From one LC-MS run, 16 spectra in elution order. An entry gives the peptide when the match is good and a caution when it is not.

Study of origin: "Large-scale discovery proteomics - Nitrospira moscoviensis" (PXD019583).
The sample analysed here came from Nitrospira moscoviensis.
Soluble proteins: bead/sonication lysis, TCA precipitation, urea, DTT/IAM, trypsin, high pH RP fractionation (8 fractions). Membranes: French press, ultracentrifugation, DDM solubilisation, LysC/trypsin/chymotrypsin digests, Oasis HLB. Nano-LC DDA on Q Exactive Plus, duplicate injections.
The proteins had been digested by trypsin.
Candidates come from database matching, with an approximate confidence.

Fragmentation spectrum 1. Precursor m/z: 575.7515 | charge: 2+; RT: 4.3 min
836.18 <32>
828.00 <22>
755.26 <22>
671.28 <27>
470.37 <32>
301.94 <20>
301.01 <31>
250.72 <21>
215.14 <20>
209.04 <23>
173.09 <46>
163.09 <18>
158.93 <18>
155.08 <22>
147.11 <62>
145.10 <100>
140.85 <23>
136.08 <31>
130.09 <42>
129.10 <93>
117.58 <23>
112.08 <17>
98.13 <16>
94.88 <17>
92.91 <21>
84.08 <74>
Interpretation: TADKM[Oxidation]M[Oxidation]MYK
Confidence: tentative
Runners-up: TADKM[Oxidation]MM[Oxidation]YK (doubtful); TADKMM[Oxidation]M[Oxidation]YK (doubtful)
Protein match: Glutamine synthetase (glnA, A0A0K2G9R8)
Residues: 230-238
Peak annotations for the first candidate:
145.10,a2
129.10,y1-H2O
84.08,imm(K-NH3)
147.11,y1
173.09,b2
130.09,y1-NH3
136.08,imm(Y)
155.08,b2-H2O

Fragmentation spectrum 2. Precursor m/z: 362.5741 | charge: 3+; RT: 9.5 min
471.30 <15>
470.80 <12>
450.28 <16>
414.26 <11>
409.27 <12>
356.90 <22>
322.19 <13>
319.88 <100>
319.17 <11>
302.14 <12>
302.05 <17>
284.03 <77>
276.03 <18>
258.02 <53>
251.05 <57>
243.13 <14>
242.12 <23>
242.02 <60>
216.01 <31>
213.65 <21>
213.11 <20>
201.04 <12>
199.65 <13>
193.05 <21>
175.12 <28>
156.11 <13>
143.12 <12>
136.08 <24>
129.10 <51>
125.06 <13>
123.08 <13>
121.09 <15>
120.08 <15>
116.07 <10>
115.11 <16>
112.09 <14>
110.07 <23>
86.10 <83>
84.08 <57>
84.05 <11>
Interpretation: LRRPIFRK
Confidence: fairly confident
Share of listed intensity explained: 28%
Protein match: S-adenosylmethionine synthase (metK, A0A0K2G880)
Residues: 344-351
Peak annotations:
86.10,imm(L/I)
84.08,imm(K-NH3)
129.10,y1-H2O
356.90,parent-NH3³⁺
213.65,b3²⁺
450.28,y3
120.08,imm(F)
112.09,imm(R-NH3)
409.27,b3-NH3

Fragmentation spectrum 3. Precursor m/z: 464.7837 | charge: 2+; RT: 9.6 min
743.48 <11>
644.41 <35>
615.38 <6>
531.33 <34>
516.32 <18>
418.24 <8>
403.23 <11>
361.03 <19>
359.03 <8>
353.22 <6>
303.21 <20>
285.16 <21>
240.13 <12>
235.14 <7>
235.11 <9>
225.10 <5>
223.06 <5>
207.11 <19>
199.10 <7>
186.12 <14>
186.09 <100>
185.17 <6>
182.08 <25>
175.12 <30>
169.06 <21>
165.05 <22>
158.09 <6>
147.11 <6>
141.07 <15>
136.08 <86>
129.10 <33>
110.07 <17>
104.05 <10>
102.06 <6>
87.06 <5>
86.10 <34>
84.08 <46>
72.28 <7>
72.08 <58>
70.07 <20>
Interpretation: no confident match

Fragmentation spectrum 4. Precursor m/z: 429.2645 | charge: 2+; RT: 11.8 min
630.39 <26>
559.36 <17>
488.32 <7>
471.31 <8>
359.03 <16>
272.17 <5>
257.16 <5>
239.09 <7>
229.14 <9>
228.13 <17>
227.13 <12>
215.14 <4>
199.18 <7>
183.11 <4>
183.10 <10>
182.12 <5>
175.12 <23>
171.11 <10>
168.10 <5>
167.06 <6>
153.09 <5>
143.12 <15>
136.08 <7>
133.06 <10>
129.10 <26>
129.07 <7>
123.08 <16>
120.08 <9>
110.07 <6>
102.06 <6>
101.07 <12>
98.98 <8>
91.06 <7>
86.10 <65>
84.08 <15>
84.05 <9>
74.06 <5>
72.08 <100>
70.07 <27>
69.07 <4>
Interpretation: GAVAATIVR
Confidence: confident
Share of listed intensity explained: 56%
Protein match: Putative Universal stress protein UspA (NITMOv2_3819, A0A0K2GH77)
Residues: 95-103
Peak annotations:
72.08,imm(V)
86.10,imm(L/I)
630.39,y6
175.12,y1
559.36,y5
228.13,b3
143.12,internal-AV-CO
101.07,a2
171.11,internal-AV
488.32,y4
129.07,b2
257.16,y2-NH3
74.06,imm(T)
215.14,internal-TI

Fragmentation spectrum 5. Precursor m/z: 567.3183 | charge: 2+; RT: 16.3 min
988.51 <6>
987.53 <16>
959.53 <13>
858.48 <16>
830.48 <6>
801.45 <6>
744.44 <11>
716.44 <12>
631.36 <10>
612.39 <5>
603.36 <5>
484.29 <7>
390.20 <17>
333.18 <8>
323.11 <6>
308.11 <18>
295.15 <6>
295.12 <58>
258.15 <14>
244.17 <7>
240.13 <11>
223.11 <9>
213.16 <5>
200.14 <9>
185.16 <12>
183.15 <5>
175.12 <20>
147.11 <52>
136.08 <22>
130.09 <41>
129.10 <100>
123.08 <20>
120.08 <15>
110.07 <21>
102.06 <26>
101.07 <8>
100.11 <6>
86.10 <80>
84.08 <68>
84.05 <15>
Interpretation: VLRDFIGGEK
Confidence: confident
Share of listed intensity explained: 69%
Protein match: Multifunctional fusion protein (rplJL, A0A0K2G9H7)
Residues: 93-102
Peak annotations:
129.10,y1-H2O
86.10,imm(L/I)
84.08,imm(K-NH3)
147.11,y1
130.09,y1-NH3
102.06,imm(E)
390.20,y4
987.53,b9
858.48,b8
120.08,imm(F)
84.05,imm(E-H2O)
258.15,y2-H2O
959.53,a9
716.44,a6
185.16,a2
744.44,b6
631.36,b5
333.18,y3
484.29,b4
830.48,a8
213.16,b2
603.36,a5

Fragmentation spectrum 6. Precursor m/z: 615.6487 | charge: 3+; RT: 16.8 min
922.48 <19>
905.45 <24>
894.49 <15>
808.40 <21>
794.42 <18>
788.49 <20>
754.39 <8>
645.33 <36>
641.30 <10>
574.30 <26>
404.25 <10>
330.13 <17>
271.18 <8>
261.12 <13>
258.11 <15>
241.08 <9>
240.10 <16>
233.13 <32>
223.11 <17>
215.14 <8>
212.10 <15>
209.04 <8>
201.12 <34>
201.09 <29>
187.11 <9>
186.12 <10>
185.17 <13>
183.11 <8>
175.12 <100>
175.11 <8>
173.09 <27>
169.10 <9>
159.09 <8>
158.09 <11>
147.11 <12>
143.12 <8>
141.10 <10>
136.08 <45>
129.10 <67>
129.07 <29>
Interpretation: EQTSGRLPAPYAGQVDR
Confidence: fairly confident
Share of listed intensity explained: 56%
Protein match: Probable inorganic carbon transporter subunit DabA (dabA, A0A0K2GK39)
Residues: 357-373
Peak annotations:
175.12,y1
136.08,imm(Y)
645.33,y6
233.13,internal-PY-CO
129.07,internal-AG
574.30,y5
905.45,y8
808.40,y7
922.48,b9-H2O
794.42,y15²⁺
240.10,b2-H2O
258.11,b2
261.12,internal-PY
158.09,y1-NH3
141.10,internal-PA-CO
641.30,b6-H2O
241.08,b2-NH3
169.10,internal-PA
754.39,b7-H2O

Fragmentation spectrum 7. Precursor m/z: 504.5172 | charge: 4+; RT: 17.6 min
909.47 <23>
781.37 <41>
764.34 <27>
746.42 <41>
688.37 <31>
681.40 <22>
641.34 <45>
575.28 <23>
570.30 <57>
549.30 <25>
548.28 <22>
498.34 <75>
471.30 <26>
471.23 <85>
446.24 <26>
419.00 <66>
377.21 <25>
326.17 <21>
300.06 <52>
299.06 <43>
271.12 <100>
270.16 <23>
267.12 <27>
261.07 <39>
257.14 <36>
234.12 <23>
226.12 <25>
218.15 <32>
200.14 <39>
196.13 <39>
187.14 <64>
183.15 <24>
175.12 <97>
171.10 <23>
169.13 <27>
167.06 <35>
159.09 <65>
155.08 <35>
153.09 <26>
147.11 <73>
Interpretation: RQADVAAGMATRLDGGQVAK
Confidence: fairly confident
Share of listed intensity explained: 20%
Protein match: Lipoprotein (NITMOv2_1444, A0A0K2GA76)
Residues: 133-152
Peak annotations:
471.23,b4
147.11,y1
570.30,b5
641.34,b6
200.14,y2-H2O
218.15,y2

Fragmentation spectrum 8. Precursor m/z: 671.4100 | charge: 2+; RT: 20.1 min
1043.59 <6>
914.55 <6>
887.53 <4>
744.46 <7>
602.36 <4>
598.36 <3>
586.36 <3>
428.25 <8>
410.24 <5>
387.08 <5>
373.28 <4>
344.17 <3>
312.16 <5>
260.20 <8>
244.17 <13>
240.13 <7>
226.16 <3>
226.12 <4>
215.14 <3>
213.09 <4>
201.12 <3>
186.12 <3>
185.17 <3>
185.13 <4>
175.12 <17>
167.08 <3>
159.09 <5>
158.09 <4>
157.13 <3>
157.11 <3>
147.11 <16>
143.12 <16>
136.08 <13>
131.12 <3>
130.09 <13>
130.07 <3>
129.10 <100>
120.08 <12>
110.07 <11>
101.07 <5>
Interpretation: GIKEGIGNSILIK
Confidence: confident
Share of listed intensity explained: 53%
Protein match: Enolase (eno, A0A0K2GFS9)
Residues: 326-338
Peak annotations:
129.10,y1-H2O
143.12,a2
147.11,y1
130.09,y1-NH3
428.25,b4
260.20,y2
744.46,y7
410.24,b4-H2O
373.28,y3
586.36,y11²⁺
598.36,b6

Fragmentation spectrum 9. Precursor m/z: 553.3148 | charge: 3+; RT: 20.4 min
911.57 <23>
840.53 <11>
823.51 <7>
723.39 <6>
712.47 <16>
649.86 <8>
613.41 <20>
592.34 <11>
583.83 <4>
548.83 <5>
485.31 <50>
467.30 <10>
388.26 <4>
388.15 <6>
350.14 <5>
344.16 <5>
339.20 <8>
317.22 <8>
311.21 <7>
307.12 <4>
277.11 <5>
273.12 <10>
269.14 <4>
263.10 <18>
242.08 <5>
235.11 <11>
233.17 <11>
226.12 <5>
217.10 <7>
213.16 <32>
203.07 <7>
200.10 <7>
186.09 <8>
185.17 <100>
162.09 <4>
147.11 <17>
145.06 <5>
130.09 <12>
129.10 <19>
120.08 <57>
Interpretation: VLFDSGQAQVKPAGLK
Confidence: confident
Share of listed intensity explained: 90%
Protein match: OmpA-like domain-containing protein (NITMOv2_2507, A0A0K2GD97)
Residues: 390-405
Peak annotations:
185.17,a2
120.08,imm(F)
485.31,y5
213.16,b2
911.57,y9
613.41,y6
129.10,y1-H2O
263.10,internal-FD
147.11,y1
712.47,y7
130.09,y1-NH3
840.53,y8
592.34,y12²⁺
235.11,internal-FD-CO
273.12,internal-SGQ
339.20,internal-PAGL
317.22,y3
649.86,y13²⁺
186.09,internal-GQ
203.07,internal-DS
200.10,internal-QA
823.51,y8-NH3
388.15,internal-DSGQ
723.39,y14²⁺
344.16,internal-SGQA
548.83,y11²⁺
145.06,internal-SG
226.12,internal-PAG
350.14,internal-FDS
583.83,y12-NH3²⁺
388.26,y4

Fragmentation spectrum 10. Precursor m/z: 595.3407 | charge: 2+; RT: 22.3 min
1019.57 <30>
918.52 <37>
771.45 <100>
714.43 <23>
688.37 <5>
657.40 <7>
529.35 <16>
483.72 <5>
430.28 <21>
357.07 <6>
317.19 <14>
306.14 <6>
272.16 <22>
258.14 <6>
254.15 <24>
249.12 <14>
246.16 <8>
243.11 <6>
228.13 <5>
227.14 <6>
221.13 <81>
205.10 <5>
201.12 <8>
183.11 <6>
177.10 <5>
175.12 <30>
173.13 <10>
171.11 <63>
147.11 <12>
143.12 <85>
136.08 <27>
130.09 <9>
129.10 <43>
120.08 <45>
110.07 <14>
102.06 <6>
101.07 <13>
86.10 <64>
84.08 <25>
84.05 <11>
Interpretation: AVTFGGQVLAAR
Confidence: confident
Share of listed intensity explained: 82%
Protein match: Putative Outer membrane lipoprotein Slp (NITMOv2_0556, A0A0K2G8S3)
Residues: 51-62
Peak annotations:
771.45,y8
143.12,a2
221.13,internal-TF-CO
86.10,imm(L/I)
171.11,b2
120.08,imm(F)
918.52,y9
175.12,y1
1019.57,y10
254.15,b3-H2O
714.43,y7
272.16,b3
430.28,y4
529.35,y5
317.19,y3
249.12,internal-TF
101.07,imm(Q)
84.05,imm(Q-NH3)
173.13,internal-VT-CO
201.12,internal-VT
246.16,y2
657.40,y6
243.11,internal-GGQ
306.14,internal-TFG
183.11,internal-VT-H2O
205.10,internal-FG
228.13,internal-QV
177.10,internal-FG-CO

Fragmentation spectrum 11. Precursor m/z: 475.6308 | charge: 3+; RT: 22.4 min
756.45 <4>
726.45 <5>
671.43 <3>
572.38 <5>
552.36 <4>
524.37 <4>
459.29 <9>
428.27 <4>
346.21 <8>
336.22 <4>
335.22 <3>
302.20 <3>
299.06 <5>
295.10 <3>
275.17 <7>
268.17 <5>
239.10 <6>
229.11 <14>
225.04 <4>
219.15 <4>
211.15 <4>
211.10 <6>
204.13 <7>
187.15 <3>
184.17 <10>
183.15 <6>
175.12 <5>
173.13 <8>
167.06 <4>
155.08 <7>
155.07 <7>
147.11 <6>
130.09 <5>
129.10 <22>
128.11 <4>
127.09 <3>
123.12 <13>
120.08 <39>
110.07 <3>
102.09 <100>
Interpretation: KRPGLFGPLLAAGK
Confidence: confident
Share of listed intensity explained: 36%
Protein match: Putative 2-hydroxy-6-ketonona-2,4-dienedioate hydrolase (NITMOv2_1094, A0A0K2G9B0)
Residues: 205-218
Peak annotations:
120.08,imm(F)
129.10,y1-H2O
459.29,y5
346.21,y4
204.13,y2
275.17,y3
147.11,y1
268.17,b5-NH3²⁺
572.38,y6
726.45,y8
130.09,y1-NH3
552.36,b5
756.45,b7
524.37,a5
335.22,y7²⁺

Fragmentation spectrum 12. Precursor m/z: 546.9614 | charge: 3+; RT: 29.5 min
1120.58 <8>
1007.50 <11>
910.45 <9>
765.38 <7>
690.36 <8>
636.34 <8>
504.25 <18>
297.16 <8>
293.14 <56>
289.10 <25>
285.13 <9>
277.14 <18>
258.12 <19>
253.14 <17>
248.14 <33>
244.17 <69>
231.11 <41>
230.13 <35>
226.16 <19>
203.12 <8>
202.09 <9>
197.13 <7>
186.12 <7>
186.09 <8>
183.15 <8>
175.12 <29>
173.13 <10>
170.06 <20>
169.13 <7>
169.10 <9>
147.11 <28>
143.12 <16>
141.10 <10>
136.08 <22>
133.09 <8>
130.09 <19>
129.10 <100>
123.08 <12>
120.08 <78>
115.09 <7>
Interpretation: QFPPAQFSHLEIPK
Confidence: tentative
Peak annotations:
129.10,y1-H2O
120.08,imm(F)
244.17,y2
248.14,a2
147.11,y1
130.09,y1-NH3
258.12,b2-H2O
226.16,y2-H2O
297.16,internal-PAQ

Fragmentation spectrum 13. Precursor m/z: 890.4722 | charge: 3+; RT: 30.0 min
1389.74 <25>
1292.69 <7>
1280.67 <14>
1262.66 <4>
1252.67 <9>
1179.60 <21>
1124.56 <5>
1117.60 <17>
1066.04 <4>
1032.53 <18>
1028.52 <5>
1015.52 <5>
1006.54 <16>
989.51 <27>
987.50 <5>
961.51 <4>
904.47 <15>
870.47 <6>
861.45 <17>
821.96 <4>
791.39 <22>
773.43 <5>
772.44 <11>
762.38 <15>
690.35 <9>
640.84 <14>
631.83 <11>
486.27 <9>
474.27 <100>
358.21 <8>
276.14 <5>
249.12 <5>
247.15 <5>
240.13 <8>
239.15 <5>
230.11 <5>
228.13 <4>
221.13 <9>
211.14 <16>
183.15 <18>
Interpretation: TFVREEVQKYPLFQLTTDPTTR
Confidence: confident
Share of listed intensity explained: 85%
Protein match: Band 7 domain-containing protein (NITMOv2_1147, A0A0K2G9F0)
Residues: 126-147
Peak annotations:
474.27,y4
989.51,b8
1389.74,y12
791.39,y7
1179.60,y10
1032.53,y9
183.15,internal-PL-CO
861.45,b7
1117.60,b9
211.14,internal-PL
904.47,y8
762.38,b6
640.84,b10²⁺
1280.67,b10
631.83,b10-H2O²⁺
486.27,internal-PLFQ
221.13,a2
690.35,y6
1252.67,a10
358.21,internal-PLF
1292.69,y11
1015.52,y9-NH3
276.14,internal-FQ
247.15,internal-FV
249.12,b2
1262.66,b10-H2O
961.51,a8
228.13,internal-VQ

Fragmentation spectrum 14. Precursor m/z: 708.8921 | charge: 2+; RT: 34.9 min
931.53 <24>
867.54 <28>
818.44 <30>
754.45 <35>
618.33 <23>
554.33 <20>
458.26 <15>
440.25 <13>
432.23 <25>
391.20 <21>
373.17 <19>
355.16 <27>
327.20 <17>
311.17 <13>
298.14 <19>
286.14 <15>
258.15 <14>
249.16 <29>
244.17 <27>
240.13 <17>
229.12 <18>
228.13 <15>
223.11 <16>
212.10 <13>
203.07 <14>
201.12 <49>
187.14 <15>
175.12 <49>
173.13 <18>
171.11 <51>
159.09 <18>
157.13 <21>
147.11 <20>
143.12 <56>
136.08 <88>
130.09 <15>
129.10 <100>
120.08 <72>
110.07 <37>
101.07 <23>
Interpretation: GLDSLLSIVQM[Oxidation]PK
Confidence: confident
Share of listed intensity explained: 49%
Protein match: N5-carboxyaminoimidazole ribonucleotide mutase (purE, A0A0K2GI72)
Residues: 116-128
Peak annotations:
129.10,y1-H2O
143.12,a2
171.11,b2
754.45,y7-CH4SO
818.44,y7
867.54,y8-CH4SO
244.17,y2
355.16,b4-H2O
931.53,y8
618.33,y5
101.07,imm(Q)
391.20,y3
147.11,y1
554.33,y5-CH4SO
373.17,b4
327.20,y3-CH4SO
286.14,b3
130.09,y1-NH3
258.15,a3

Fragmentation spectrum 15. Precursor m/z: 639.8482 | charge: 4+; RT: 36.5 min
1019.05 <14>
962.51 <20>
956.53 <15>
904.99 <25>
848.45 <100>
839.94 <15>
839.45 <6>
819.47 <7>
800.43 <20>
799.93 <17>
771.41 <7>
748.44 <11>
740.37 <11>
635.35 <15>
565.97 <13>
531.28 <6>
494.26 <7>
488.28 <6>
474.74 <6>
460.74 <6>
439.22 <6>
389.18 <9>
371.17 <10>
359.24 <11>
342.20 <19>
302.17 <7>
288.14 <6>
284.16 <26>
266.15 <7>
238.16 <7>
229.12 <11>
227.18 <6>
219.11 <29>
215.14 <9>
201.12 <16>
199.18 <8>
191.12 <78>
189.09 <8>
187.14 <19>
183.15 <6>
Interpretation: AFSTILDIPGSLNRDHALFELAR
Confidence: confident
Share of listed intensity explained: 89%
Protein match: Uncharacterized protein (NITMOv2_3779, A0A0K2GGT6)
Residues: 172-194
Peak annotations:
848.45,y15²⁺
191.12,a2
219.11,b2
284.16,internal-STI-H2O
904.99,y16²⁺
800.43,y14²⁺+i
962.51,y17²⁺
187.14,internal-TI-CO
342.20,internal-ILD
799.93,y14²⁺
201.12,internal-SL
635.35,y5
956.53,y8
839.94,y15-NH3²⁺
1019.05,y18²⁺
565.97,y15³⁺
748.44,y6
359.24,y3
229.12,internal-LD
389.18,b4-H2O
215.14,internal-TI
199.18,internal-IL-CO
189.09,internal-ST
302.17,internal-STI
819.47,y7
771.41,y13²⁺
227.18,internal-IL
488.28,y4
839.45,y15-H2O²⁺
288.14,b3-H2O

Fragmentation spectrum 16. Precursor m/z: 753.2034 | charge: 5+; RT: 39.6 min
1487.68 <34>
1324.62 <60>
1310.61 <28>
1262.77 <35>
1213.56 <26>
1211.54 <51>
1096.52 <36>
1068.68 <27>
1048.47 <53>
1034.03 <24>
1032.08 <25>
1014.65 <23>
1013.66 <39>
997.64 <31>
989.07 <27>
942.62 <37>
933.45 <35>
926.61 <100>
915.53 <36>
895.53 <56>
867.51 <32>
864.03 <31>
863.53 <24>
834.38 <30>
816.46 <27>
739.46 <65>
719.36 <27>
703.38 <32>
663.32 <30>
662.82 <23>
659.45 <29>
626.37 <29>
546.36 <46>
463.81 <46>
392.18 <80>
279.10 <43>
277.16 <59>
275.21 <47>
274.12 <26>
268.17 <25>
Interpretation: LYDVDGNRYLDYVLSWGPM[Oxidation]ILGHAAPAVISAIKK
Confidence: fairly confident
Share of listed intensity explained: 62%
Protein match: Glutamate-1-semialdehyde 2,1-aminomutase (hemL, A0A0K2GJ57)
Residues: 46-79
Peak annotations:
926.61,y9
392.18,b3
1324.62,b11
277.16,b2
895.53,y18²⁺
275.21,y2
546.36,y5
463.81,y9²⁺
279.10,internal-YD
1096.52,b9
1262.77,y13
933.45,b8
1487.68,b12
997.64,y10
864.03,y18-CH4SO²⁺+i
663.32,b11²⁺+i
659.45,y6
1068.68,y11
274.12,internal-SW
268.17,internal-PAV
1032.08,y20²⁺
863.53,y18-CH4SO²⁺
662.82,b11²⁺